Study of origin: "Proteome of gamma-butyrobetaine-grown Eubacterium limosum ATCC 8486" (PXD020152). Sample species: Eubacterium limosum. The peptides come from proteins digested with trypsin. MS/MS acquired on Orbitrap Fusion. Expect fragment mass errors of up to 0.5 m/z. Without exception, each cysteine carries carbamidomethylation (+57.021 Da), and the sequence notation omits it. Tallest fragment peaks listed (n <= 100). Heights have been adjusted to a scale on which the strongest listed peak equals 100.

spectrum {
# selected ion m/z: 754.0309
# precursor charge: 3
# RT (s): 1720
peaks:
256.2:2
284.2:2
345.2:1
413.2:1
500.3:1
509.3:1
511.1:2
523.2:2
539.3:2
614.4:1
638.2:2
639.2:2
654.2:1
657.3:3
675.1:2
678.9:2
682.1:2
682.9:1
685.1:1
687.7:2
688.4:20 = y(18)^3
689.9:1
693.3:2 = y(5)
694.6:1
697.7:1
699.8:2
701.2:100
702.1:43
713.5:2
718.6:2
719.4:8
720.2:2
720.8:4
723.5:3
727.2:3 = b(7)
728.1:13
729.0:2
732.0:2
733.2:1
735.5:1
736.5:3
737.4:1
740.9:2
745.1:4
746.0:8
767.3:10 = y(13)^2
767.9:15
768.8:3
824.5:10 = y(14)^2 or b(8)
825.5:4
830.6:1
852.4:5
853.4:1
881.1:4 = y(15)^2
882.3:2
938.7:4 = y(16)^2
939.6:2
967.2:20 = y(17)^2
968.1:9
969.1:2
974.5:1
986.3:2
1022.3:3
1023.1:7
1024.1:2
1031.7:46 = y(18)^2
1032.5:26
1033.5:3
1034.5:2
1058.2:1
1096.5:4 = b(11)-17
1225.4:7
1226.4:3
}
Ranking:
  VVEGDLNPSSDTDTHLELYR	90%
Elemental formula: C96H150N26O37; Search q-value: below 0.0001; Order taken from the database: L6-N7, P8-H15, L16-R20